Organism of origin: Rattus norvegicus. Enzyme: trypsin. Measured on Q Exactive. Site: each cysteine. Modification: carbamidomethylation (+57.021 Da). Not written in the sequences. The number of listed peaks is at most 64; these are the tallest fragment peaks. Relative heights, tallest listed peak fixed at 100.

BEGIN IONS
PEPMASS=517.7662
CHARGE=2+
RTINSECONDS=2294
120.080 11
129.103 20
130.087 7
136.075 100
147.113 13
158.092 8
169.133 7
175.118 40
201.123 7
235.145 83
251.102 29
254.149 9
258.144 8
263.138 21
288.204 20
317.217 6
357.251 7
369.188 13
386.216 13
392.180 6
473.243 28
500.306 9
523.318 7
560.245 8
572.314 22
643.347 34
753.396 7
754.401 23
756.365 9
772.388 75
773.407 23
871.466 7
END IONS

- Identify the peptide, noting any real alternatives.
  YVEAVSPNR 0.99

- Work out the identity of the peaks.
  {"Imm-Y": 136.075, "a2": 235.145, "y7": 772.388, "y1": 175.118, "y6": 643.347, "y4": 473.243, "y5": 572.314, "b2": 263.138, "y3-NH3": 369.188, "y3": 386.216, "int(AVS)": 258.144, "y1-NH3": 158.092, "y8": 871.466, "b3": 392.180}